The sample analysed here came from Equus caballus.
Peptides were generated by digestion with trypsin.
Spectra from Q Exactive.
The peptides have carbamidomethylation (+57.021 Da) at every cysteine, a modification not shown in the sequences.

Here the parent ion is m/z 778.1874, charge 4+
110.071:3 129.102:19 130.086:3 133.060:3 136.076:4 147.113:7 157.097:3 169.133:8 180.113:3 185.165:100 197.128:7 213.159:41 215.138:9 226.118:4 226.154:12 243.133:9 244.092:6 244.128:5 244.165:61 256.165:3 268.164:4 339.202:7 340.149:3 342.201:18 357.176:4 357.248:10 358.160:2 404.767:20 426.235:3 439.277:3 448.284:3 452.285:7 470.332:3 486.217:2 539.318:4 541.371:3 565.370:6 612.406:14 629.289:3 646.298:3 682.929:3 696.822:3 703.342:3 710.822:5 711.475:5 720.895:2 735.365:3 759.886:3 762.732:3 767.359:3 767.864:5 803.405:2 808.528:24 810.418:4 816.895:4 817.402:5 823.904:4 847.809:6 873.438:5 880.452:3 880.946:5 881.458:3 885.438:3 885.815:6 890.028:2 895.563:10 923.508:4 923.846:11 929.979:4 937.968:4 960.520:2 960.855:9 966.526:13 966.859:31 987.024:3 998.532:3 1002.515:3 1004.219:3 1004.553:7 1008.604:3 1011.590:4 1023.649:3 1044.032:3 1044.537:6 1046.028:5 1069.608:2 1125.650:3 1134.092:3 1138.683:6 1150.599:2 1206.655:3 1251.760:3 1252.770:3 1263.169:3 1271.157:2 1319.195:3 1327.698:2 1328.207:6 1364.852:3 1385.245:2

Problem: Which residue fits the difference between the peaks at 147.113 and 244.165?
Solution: It works out to 97.052, which fits proline (P) (residue mass 97.053).

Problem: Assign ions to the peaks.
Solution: 147.113 [y1], 244.165 [y2], 357.248 [y3], 470.332 [y4], 541.371 [y5], 612.406 [y6], 711.475 [y7], 808.528 [y8], 404.767 [y8^2], 895.563 [y9], 448.284 [y9^2], 1023.649 [y10], 1138.683 [y11], 1251.760 [y12], 1364.852 [y13], 682.929 [y13^2], 1328.207 [y23^2], 885.815 [y23^3], 923.508 [y24^3], 966.526 [y25^3], 1004.219 [y26^3], 213.159 [b2], 342.201 [b3], 735.365 [b12^2], 816.895 [b13^2], 873.438 [b14^2], 929.979 [b15^2], 1044.032 [b17^2], 129.102 [y1-H2O], 130.086 [y1-NH3], 226.154 [y2-H2O], 439.277 [y9-H2O^2], 185.165 [a2], 169.133 [PV-CO internal], 197.128 [PV internal], 215.138 [IE-CO internal], 243.133 [IE internal], 244.092 [DQ internal], 244.128 [DK internal], 256.165 [AAI internal], 268.164 [PVA internal], 339.202 [PVAA internal], 340.149 [ELD-H2O internal], 357.176 [LDQ internal], 358.160 [ELD internal], 452.285 [PVAAI internal], 486.217 [ELDQ internal], 565.370 [PVAAIL internal], 110.071 [imm(H)], 136.076 [imm(Y)], 817.402 [b13^2 iso1], 923.846 [y24^3 iso1], 966.859 [y25^3 iso1], 1004.553 [y26^3 iso1], 1044.537 [b17^2 iso1], 1252.770 [y12 iso1]

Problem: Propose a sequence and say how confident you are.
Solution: VIELDQYLDKDHYILIDKSPVAAILPK - 99%

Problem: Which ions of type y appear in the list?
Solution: y1, y2, y3, y4, y5, y6, y7, y8, y9, y10, y11, y12, y13, y23, y24, y25 and y26.

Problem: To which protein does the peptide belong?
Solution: Ectonucleotide pyrophosphatase/phosphodiesterase family member 5 (ENPP5, A0A3Q2HFH0), residues 249 to 275.

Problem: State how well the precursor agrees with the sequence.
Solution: Theory gives m/z 778.1850; the error is then +3.0 ppm.